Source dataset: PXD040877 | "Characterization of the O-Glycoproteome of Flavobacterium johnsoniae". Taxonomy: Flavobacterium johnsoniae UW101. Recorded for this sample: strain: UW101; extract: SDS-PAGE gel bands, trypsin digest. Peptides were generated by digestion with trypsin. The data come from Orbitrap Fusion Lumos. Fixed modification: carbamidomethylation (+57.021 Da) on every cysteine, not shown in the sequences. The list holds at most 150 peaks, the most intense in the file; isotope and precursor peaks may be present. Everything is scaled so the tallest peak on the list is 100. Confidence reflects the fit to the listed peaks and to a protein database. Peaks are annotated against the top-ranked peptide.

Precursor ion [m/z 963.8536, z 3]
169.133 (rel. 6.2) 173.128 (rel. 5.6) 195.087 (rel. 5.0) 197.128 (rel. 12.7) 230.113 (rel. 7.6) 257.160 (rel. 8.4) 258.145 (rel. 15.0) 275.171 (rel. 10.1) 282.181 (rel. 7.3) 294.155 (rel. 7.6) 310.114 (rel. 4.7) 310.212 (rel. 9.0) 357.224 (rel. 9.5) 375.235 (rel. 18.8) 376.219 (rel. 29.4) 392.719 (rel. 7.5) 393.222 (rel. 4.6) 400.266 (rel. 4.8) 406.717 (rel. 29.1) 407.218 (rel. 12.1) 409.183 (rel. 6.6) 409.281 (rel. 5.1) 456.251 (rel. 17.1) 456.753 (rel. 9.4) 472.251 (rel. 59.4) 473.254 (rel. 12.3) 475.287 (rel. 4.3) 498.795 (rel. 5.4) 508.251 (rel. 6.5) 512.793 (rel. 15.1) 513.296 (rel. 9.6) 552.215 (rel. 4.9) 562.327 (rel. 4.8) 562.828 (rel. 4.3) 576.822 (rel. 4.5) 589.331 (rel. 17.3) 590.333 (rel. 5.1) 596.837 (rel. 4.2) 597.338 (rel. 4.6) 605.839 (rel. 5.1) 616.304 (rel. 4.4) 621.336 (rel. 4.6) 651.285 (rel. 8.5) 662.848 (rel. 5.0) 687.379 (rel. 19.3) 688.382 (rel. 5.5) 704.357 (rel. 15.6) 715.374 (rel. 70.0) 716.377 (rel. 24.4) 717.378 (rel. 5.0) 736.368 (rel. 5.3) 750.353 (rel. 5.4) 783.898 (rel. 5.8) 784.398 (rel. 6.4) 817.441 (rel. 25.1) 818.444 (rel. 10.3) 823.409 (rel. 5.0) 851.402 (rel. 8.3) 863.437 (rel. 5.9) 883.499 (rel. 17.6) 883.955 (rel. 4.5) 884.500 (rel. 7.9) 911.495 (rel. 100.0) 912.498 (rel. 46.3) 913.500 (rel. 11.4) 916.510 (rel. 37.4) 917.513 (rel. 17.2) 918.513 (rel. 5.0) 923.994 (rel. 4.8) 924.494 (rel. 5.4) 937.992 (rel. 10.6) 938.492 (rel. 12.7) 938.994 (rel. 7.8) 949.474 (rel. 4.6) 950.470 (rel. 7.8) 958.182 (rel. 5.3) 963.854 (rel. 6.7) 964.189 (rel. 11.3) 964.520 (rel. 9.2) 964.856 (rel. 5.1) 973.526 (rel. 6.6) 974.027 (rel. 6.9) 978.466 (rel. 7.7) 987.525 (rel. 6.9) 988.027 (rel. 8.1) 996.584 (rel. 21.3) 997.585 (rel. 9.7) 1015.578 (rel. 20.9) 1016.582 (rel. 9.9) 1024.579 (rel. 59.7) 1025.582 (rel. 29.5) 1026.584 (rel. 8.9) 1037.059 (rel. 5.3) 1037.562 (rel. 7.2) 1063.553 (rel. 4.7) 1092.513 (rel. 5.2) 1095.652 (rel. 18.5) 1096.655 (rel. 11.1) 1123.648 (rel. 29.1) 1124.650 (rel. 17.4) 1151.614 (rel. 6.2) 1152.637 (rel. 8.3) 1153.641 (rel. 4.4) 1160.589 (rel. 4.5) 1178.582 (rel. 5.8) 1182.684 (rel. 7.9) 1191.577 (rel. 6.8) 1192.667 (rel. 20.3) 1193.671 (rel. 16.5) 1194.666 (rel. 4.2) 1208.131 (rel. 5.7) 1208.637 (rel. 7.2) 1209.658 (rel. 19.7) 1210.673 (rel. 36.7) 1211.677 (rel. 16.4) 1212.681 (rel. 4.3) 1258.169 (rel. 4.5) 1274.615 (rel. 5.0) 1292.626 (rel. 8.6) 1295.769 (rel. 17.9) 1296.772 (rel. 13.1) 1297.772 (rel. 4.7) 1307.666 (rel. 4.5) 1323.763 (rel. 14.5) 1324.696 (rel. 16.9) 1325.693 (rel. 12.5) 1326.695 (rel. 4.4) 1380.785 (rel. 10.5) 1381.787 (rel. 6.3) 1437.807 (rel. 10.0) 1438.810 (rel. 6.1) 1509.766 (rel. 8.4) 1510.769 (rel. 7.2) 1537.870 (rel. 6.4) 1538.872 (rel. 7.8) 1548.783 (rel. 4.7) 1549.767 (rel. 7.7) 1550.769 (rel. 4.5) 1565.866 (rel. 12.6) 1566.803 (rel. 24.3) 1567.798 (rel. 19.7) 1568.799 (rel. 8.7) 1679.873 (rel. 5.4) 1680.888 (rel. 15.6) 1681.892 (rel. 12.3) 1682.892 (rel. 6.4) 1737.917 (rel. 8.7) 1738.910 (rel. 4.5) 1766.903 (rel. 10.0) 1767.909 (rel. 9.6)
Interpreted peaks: 169.133 int. VP-CO, 173.128 a2, 195.087 int. GH, 197.128 int. VP, 230.113 int. TQ, 257.160 y2-H2O, 258.145 y2-NH3, 275.171 y2, 294.155 int. GHV, 310.114 int. N[+0.9840]GH, 310.212 int. PVI, 357.224 b3, 376.219 y3, 393.222 int. GHVV, 406.717 b8++, 407.218 b8++ M+1, 409.183 int. N[+0.9840]GHV, 409.281 int. VPVI, 456.251 b9++, 456.753 b9++ M+1, 472.251 b4, 473.254 b4 M+1, 475.287 y4, 512.793 b10++, 513.296 b10++ M+1, 562.327 b11++, 562.828 b11++ M+1, 576.822 y10++, 589.331 y5, 590.333 y5 M+1, 596.837 b12-H2O++, 597.338 b12-H2O++ M+1, 605.839 b12++, 616.304 b6, 662.848 y12++, 687.379 a7, 688.382 a7 M+1, 704.357 y6, 715.374 b7, 716.377 b7 M+1, 717.378 b7 M+2, 783.898 y15++, 784.398 y15++ M+1, 817.441 y7, 818.444 y7 M+1, 883.499 a9, 883.955 y17++, 884.500 a9 M+1, 911.495 b9, 912.498 b9 M+1, 913.500 b9 M+2, 916.510 y8, 917.513 y8 M+1, 918.513 y8 M+2, 937.992 b19++, 938.492 b19++ M+1, 938.994 b19++ M+2, 958.182 parent-NH3+++, 963.854 parent+++, 964.189 parent+++ M+1, 964.520 parent+++ M+2, 964.856 parent+++ M+3, 987.525 b20++, 988.027 b20++ M+1, 996.584 a10, 997.585 a10 M+1, 1015.578 y9, 1016.582 y9 M+1, 1024.579 b10, 1025.582 b10 M+1, 1026.584 b10 M+2, 1037.059 b21++, 1037.562 b21++ M+1, 1095.652 a11, 1096.655 a11 M+1, 1123.648 b11, 1124.650 b11 M+1, 1152.637 y10, 1153.641 y10 M+1, 1182.684 a12, 1192.667 b12-H2O, 1193.671 b12-H2O M+1, 1194.666 b12-H2O M+2, 1208.131 b24++, 1208.637 b24++ M+1, 1209.658 y11, 1210.673 b12, 1211.677 b12 M+1, 1212.681 b12 M+2, 1258.169 y25-H2O++, 1295.769 a13, 1296.772 a13 M+1, 1297.772 a13 M+2, 1307.666 y12-NH3, 1323.763 b13, 1324.696 y12, 1325.693 y12 M+1, 1326.695 y12 M+2, 1380.785 b14, 1381.787 b14 M+1, 1437.807 b15, 1438.810 b15 M+1, 1509.766 y14, 1510.769 y14 M+1, 1537.870 a16, 1538.872 a16 M+1, 1548.783 y15-H2O, 1549.767 y15-NH3, 1550.769 y15-NH3 M+1, 1565.866 b16, 1679.873 y16, 1680.888 b17, 1681.892 b17 M+1, 1682.892 b17 M+2, 1737.917 b18, 1738.910 b18 M+1, 1766.903 y17, 1767.909 y17 M+1
Suggested sequence: SLRDSGVPVIVSIGGQN[+0.9840]GHVVLDNVTQK, very high
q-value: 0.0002
Species: Flavobacterium johnsoniae
Order not shown by the fragments: S1-R3, S5-G6, Q27-K28